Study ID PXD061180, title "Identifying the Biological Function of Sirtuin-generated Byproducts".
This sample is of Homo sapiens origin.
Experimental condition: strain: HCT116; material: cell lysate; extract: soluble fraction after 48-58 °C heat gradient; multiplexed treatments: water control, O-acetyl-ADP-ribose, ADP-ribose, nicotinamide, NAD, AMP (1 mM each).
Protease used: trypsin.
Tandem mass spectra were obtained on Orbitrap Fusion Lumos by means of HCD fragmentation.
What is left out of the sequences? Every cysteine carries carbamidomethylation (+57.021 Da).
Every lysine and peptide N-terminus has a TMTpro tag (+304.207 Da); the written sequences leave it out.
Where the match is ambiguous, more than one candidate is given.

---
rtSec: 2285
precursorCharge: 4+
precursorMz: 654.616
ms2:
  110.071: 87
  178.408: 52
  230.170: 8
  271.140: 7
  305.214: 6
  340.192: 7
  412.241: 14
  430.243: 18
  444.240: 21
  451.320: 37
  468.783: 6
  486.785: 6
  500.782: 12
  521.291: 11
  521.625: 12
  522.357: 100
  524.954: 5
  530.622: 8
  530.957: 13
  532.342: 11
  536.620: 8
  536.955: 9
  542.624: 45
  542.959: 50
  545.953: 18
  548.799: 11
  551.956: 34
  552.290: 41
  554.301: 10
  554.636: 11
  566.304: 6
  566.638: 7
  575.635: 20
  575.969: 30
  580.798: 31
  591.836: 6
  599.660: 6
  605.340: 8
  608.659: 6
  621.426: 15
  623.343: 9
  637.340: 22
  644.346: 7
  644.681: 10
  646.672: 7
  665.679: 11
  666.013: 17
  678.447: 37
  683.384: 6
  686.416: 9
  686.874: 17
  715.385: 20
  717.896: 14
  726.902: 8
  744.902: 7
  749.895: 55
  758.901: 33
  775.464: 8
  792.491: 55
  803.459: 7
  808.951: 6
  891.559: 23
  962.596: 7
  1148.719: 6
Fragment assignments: 451.320 (y1), 522.357 (y2), 621.426 (y3), 678.447 (y4), 792.491 (y5), 891.559 (y6), 962.596 (y7), 532.342 (b2), 444.240 (b5++), 500.782 (b6++), 580.798 (b7++), 637.340 (b8++), 686.874 (b9++), 715.385 (b10++), 758.901 (b11++), 551.956 (b12+++), 575.635 (b13+++), 608.659 (b14+++), 646.672 (b15+++), 665.679 (b16+++), 775.464 (y5-NH3), 686.416 (b4-CH4SO), 749.895 (b11-H2O++), 271.140 (internal-VNG), 110.071 (imm. H), 305.214 (whole tag), 552.290 (b12+++ 13C), 575.969 (b13+++ 13C), 666.013 (b16+++ 13C)
Shortlist:
#1 INM[Oxidation]AHLCIVGSHAVNGVAK, probability 99%
Modifications: oxidation on M3; Chemical formula: C101[13C]14H193N29[15N]4O31S2; Explained intensity: 64%; Backbone bonds with an ion: 15 of 18; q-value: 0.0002; Source protein: Glycogen phosphorylase, liver form (PYGL, P06737); Location: 440-458; Species: Homo sapiens; Measured neutral mass: 2614.435 Da; Stretches of unproven order: I1-N2, M3-H5